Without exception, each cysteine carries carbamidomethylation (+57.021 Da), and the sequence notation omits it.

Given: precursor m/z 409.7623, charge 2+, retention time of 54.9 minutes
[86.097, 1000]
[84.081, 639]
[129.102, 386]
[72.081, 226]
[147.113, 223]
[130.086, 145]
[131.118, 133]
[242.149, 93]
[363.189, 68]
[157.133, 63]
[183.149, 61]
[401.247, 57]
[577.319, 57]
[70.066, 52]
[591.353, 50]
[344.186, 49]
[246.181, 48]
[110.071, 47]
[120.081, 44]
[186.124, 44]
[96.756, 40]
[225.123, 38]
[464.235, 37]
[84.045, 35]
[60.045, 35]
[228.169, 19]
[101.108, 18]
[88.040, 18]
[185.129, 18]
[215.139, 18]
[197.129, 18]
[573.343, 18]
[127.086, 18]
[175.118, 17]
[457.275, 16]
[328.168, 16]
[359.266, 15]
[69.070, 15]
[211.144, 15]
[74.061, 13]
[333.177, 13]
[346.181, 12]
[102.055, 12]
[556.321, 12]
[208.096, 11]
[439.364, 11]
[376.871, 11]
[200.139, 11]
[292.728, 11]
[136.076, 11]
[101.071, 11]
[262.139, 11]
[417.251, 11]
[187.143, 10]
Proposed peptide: KVMTLVK
Match confidence: fairly high, 90%
Alternative assignments: none in contention
Formula: C37H71N9O9S | Calculated monoisotopic mass: 817.5095 Da | Precursor error: +0.6 ppm | Explained intensity: 73% | Bond coverage: 4 of 6 | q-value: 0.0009 | Measured neutral mass: 817.510 Da | Residues whose order the peaks leave open: K1-V2, M3-T4
What each peak is: imm L/I at 86.097 | imm K-NH3 at 84.081 | y(1)-H2O at 129.102 | imm V at 72.081 | y(1) at 147.113 | y(1)-NH3 at 130.086 | prec-NH3^2+ at 401.247 | y(5) at 591.353 | y(2) at 246.181 | b(2) at 228.169 | a(1) at 101.108 | int TL at 215.139 | int TL-H2O at 197.129 | b(5) at 573.343 | int MTL-H2O at 328.168 | y(3) at 359.266 | b(2)-NH3 at 211.144 | imm T at 74.061 | int MTL at 346.181 | b(5)-NH3 at 556.321 | int TL-CO at 187.143

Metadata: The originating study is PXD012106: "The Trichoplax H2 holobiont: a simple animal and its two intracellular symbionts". The sample under study is from Trichoplax sp. H2. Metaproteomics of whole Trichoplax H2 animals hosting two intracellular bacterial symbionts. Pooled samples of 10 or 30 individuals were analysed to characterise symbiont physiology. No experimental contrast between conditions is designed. Sample conditions: material: whole animals. Cleaved with trypsin. Instrument used: Q Exactive. Fragmentation used: HCD.